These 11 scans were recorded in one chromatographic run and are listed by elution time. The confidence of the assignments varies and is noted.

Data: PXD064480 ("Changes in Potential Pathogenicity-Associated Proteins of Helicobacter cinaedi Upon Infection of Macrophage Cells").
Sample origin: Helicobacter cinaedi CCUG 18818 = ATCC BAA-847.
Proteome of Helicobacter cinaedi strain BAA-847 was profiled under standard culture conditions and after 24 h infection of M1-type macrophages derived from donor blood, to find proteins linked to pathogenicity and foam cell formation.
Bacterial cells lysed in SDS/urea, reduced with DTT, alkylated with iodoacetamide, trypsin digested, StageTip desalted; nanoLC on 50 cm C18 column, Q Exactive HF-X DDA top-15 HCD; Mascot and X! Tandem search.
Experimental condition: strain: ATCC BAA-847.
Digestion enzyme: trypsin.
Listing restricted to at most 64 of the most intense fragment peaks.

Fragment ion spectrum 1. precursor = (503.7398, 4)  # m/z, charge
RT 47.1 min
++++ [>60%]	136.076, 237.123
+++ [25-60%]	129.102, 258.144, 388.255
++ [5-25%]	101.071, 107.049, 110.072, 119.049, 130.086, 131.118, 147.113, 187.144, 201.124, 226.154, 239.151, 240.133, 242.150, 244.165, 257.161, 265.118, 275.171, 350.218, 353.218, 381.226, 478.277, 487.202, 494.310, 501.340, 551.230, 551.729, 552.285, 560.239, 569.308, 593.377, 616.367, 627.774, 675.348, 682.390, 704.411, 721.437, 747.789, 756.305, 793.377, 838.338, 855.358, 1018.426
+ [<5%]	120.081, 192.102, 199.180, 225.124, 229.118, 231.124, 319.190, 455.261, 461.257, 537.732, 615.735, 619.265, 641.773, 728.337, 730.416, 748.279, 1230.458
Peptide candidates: {"TYTDKHSDGNYNDLIQK": "99%"}
Peaks accounted for: 147.113 [y1], 275.171 [y2], 388.255 [y3], 501.340 [y4], 616.367 [y5], 730.416 [y6], 265.118 [b2], 560.239 [b10^2+], 641.773 [b11^2+], 756.305 [b13^2+], 129.102 [y1-H2O], 130.086 [y1-NH3], 257.161 [y2-H2O], 258.144 [y2-NH3], 728.337 [b6-H2O], 551.230 [b10-H2O^2+], 551.729 [b10-NH3^2+], 747.789 [b13-NH3^2+], 237.123 [a2], 201.124 [int DL-CO], 229.118 [int DL], 242.150 [int IQ], 101.071 [immonium Q], 110.072 [immonium H], 136.076 [immonium Y]

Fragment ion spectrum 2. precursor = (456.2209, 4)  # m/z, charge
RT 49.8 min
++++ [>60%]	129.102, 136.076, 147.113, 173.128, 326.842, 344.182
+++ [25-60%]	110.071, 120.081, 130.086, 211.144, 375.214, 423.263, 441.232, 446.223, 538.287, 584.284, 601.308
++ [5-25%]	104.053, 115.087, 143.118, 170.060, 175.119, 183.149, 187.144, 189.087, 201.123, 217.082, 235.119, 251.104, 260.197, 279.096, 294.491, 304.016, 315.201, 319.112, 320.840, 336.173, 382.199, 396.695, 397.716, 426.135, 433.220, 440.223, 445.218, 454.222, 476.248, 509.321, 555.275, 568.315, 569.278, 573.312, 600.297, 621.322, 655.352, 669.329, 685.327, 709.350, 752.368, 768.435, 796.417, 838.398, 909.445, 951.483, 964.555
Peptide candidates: {"DGHRKDTVPMM(ox)DYLK": "70%", "DGHRKDTVPM(ox)MDYLK": "30%"}
The peaks do not settle the modification site.
Peaks accounted for (first sequence): 147.113 [y1], 260.197 [y2], 423.263 [y3], 538.287 [y4], 685.327 [y5], 709.350 [b6], 909.445 [b8], 336.173 [b9^3+], 569.278 [b10^2+], 838.398 [b14^2+], 129.102 [y1-H2O], 130.086 [y1-NH3], 621.322 [y5-CH4SO], 752.368 [y6-CH4SO], 396.695 [b7-H2O^2+], 446.223 [b8-H2O^2+], 440.223 [precursor-CH4SO^4+], 426.135 [int M(ox)DY], 104.053 [immonium M], 110.071 [immonium H], 136.076 [immonium Y]

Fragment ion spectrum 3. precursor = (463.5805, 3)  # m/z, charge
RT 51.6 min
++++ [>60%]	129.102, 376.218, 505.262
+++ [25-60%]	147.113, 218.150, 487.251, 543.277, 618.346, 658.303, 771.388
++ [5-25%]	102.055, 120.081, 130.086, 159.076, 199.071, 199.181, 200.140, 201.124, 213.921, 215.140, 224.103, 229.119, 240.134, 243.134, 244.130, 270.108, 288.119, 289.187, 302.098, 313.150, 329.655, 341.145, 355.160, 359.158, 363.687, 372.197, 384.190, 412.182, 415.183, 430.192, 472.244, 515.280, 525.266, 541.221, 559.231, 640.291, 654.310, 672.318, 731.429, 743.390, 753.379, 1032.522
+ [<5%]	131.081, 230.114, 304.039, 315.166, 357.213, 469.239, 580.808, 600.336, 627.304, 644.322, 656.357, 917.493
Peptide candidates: {"VEKDADLLESAAK": "99%"}
Peaks accounted for: 147.113 [y1], 218.150 [y2], 289.187 [y3], 376.218 [y4], 505.262 [y5], 618.346 [y6], 731.429 [y7], 917.493 [y9], 1032.522 [y10], 580.808 [y11^2+], 229.119 [b2], 357.213 [b3], 472.244 [b4], 543.277 [b5], 658.303 [b6], 329.655 [b6^2+], 771.388 [b7], 129.102 [y1-H2O], 130.086 [y1-NH3], 200.140 [y2-H2O], 487.251 [y5-H2O], 244.130 [y5-H2O^2+], 600.336 [y6-H2O], 525.266 [b5-H2O], 640.291 [b6-H2O], 753.379 [b7-H2O], 201.124 [a2], 515.280 [a5], 743.390 [a7], 131.081 [int SA-CO], 159.076 [int SA], 215.140 [int LE-CO], 230.114 [int SAA], 243.134 [int LE], 270.108 [int ESA-H2O], 288.119 [int ESA], 302.098 [int DAD], 315.166 [int KDA], 359.158 [int ESAA], 415.183 [int DADL], 430.192 [int KDAD], 102.055 [immonium E]

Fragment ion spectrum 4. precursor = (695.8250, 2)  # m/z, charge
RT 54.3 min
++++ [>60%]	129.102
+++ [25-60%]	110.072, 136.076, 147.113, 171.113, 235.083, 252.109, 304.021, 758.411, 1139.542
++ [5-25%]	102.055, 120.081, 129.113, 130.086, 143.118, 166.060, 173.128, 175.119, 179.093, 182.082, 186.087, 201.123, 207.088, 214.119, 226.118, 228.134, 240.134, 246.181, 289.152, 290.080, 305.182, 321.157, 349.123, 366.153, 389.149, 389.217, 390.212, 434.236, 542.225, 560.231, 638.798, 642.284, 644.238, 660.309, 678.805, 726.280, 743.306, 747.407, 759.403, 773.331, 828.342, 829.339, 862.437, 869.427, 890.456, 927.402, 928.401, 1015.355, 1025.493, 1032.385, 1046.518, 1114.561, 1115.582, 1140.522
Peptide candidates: {"NHNYDVC(cam)EIVK": "99%"}
Peaks accounted for: 147.113 [y1], 246.181 [y2], 747.407 [y6], 862.437 [y7], 1025.493 [y8], 1139.542 [y9], 638.798 [y10^2+], 252.109 [b2], 366.153 [b3], 644.238 [b5], 743.306 [b6], 1032.385 [b8], 129.102 [y1-H2O], 130.086 [y1-NH3], 235.083 [b2-NH3], 349.123 [b3-NH3], 726.280 [b6-NH3], 1015.355 [b8-NH3], 389.149 [int VC(cam)E], 102.055 [immonium E], 110.072 [immonium H], 136.076 [immonium Y]

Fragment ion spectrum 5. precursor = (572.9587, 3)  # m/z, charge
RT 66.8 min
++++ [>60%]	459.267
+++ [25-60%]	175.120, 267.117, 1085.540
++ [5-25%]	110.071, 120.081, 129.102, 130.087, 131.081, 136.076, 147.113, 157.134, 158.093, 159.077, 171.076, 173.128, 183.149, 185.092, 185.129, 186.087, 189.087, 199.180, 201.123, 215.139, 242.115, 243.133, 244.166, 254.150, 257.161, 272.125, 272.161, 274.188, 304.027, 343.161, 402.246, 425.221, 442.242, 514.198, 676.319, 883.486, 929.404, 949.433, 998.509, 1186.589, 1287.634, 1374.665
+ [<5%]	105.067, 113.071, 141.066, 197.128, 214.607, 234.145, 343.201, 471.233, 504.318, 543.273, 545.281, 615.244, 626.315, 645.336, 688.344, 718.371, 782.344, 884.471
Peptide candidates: {"TLQSLADELENENLK": "90%"}
Peaks accounted for: 147.113 [y1], 1287.634 [y11], 1374.665 [y12], 215.139 [b2], 343.201 [b3], 129.102 [y1-H2O], 130.087 [y1-NH3], 197.128 [b2-H2O]

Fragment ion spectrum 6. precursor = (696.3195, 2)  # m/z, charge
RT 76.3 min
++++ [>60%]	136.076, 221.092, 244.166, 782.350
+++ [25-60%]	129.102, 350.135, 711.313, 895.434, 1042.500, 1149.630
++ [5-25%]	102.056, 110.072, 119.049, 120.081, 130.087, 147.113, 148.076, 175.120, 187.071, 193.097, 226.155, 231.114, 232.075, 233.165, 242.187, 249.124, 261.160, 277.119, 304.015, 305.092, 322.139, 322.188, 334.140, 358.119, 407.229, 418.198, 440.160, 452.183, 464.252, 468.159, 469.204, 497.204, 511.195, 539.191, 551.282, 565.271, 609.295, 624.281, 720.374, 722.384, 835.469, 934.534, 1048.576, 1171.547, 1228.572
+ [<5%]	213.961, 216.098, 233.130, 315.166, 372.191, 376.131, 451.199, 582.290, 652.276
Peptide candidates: {"YGEFIAC(cam)SGYPK": "99%"}
Peaks accounted for: 147.113 [y1], 244.166 [y2], 407.229 [y3], 464.252 [y4], 551.282 [y5], 711.313 [y6], 782.350 [y7], 895.434 [y8], 1042.500 [y9], 1171.547 [y10], 1228.572 [y11], 221.092 [b2], 350.135 [b3], 497.204 [b4], 129.102 [y1-H2O], 130.087 [y1-NH3], 226.155 [y2-H2O], 193.097 [a2], 322.139 [a3], 187.071 [int GE], 232.075 [int AC(cam)], 233.165 [int FI-CO], 249.124 [int EF-CO], 261.160 [int FI], 277.119 [int EF], 305.092 [int C(cam)SG], 334.140 [int GEF], 376.131 [int AC(cam)SG], 102.056 [immonium E], 120.081 [immonium F], 136.076 [immonium Y]
Another precursor seems to contribute: IKTNVLIASEFR, charge 2, m/z 695.91; its peaks: 175.120 [y1], 242.187 [b2], 322.188 [y2], 609.295 [y5], 722.384 [y6], 835.469 [y7], 934.534 [y8], 1048.576 [y9], 1149.630 [y10]

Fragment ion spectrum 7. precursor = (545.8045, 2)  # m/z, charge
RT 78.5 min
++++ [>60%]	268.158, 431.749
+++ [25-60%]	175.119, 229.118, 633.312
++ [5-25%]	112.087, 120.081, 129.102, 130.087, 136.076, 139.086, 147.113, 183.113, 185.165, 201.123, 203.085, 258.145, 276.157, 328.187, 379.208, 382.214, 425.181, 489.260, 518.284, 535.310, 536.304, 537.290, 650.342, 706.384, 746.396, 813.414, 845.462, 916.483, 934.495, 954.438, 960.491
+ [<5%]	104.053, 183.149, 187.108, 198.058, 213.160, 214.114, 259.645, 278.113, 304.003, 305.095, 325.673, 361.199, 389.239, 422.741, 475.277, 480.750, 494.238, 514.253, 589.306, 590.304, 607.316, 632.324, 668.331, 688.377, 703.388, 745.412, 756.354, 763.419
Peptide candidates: {"LDVLDGFRR": "99%"}
Peaks accounted for: 175.119 [y1], 535.310 [y4], 268.158 [y4^2+], 650.342 [y5], 325.673 [y5^2+], 763.419 [y6], 382.214 [y6^2+], 431.749 [y7^2+], 489.260 [y8^2+], 229.118 [b2], 328.187 [b3], 916.483 [b8], 518.284 [y4-NH3], 259.645 [y4-NH3^2+], 632.324 [y5-H2O], 633.312 [y5-NH3], 745.412 [y6-H2O], 746.396 [y6-NH3], 845.462 [y7-NH3], 422.741 [y7-H2O^2+], 960.491 [y8-NH3], 480.750 [y8-NH3^2+], 201.123 [a2], 537.290 [precursor-NH3^2+], 185.165 [int VL-CO], 213.160 [int VL], 361.199 [int GFR], 112.087 [immonium R-NH3], 120.081 [immonium F]

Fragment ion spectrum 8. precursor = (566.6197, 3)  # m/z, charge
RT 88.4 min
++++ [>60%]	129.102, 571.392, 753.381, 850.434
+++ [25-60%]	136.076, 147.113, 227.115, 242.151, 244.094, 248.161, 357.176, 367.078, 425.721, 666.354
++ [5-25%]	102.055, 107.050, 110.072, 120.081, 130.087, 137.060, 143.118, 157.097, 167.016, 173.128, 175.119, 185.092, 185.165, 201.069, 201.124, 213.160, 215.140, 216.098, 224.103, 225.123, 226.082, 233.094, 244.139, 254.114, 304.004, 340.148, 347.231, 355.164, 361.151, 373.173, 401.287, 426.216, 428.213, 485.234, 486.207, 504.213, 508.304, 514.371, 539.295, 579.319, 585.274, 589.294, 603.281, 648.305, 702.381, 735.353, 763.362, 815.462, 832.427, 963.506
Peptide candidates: {"NELQYSLPSSTMVTK": "99%"}
Peaks accounted for: 147.113 [y1], 248.161 [y2], 347.231 [y3], 579.319 [y5], 666.354 [y6], 753.381 [y7], 850.434 [y8], 425.721 [y8^2+], 963.506 [y9], 244.094 [b2], 357.176 [b3], 485.234 [b4], 648.305 [b5], 129.102 [y1-H2O], 130.087 [y1-NH3], 832.427 [y8-H2O], 226.082 [b2-H2O], 340.148 [b3-NH3], 216.098 [a2], 157.097 [int PS-CO], 173.128 [int SL-CO], 185.092 [int PS], 201.124 [int SL], 233.094 [int TM], 242.151 [int LQ], 373.173 [int PSST], 504.213 [int PSSTM], 603.281 [int PSSTMV], 102.055 [immonium E], 136.076 [immonium Y]

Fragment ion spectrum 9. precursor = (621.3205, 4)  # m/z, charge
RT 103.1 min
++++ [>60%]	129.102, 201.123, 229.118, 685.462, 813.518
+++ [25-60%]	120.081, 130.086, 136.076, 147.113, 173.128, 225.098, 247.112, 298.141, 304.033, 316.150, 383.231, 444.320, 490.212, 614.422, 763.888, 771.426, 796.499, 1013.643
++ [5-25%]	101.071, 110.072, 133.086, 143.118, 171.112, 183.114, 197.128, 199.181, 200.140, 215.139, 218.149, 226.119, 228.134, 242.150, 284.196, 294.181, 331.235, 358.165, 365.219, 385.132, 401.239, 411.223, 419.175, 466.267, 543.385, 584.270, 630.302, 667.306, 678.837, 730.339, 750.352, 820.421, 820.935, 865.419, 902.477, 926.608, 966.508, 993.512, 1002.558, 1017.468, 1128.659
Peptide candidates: {"SPQSTTQLLGLDTFKEYHAAFK": "90%"}
Peaks accounted for: 147.113 [y1], 294.181 [y2], 365.219 [y3], 183.114 [y3^2+], 865.419 [y7], 993.512 [y8], 678.837 [y11^2+], 763.888 [y13^2+], 820.421 [y14^2+], 730.339 [b7], 129.102 [y1-H2O], 130.086 [y1-NH3], 584.270 [b6-H2O], 101.071 [immonium Q], 110.072 [immonium H], 120.081 [immonium F], 136.076 [immonium Y]
Another precursor seems to contribute: LDSIQAAVLLAK, charge 2, m/z 621.38; its peaks: 218.149 [y2], 229.118 [b2], 316.150 [b3], 331.235 [y3], 444.320 [y4], 543.385 [y5], 614.422 [y6], 685.462 [y7], 813.518 [y8], 926.608 [y9], 1013.643 [y10], 1128.659 [y11]

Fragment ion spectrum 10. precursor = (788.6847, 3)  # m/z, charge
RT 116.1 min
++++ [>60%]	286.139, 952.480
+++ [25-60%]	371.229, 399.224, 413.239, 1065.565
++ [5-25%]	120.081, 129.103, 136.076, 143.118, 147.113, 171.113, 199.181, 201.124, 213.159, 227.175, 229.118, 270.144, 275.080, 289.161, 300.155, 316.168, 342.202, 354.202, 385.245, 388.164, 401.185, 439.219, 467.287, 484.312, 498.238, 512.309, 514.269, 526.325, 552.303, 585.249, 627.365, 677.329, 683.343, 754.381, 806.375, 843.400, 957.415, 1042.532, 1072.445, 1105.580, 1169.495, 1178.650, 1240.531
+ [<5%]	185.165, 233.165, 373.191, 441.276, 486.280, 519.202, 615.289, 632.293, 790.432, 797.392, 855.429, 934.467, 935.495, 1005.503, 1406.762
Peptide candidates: {"NC(cam)IMISEYIAPDC(cam)GLEGYMK": "90%"}
Peaks accounted for: 147.113 [y1], 498.238 [y4], 797.392 [y7], 957.415 [y8], 1072.445 [y9], 1169.495 [y10], 585.249 [y10^2+], 1240.531 [y11], 275.080 [b2], 388.164 [b3], 519.202 [b4], 632.293 [b5], 129.103 [y1-H2O], 136.076 [immonium Y]
Another precursor seems to contribute: VADLILPTAMIYEK, charge 2, m/z 788.94; its peaks: 171.113 [b2], 286.139 [b3], 399.224 [b4], 439.219 [y3], 512.309 [b5], 552.303 [y4], 683.343 [y5], 754.381 [y6], 855.429 [y7], 952.480 [y8], 1065.565 [y9], 1178.650 [y10], 1406.762 [y12]

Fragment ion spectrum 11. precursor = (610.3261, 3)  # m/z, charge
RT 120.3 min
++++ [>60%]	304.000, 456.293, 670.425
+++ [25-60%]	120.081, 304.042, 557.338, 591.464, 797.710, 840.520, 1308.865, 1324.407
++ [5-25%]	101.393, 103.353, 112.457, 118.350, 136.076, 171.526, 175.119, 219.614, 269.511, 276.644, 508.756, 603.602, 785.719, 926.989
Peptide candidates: {"C(cam)PLNFLDEGILTPIAR": "90%"}
Peaks accounted for: 175.119 [y1], 456.293 [y4], 557.338 [y5], 670.425 [y6], 840.520 [y8], 120.081 [immonium F]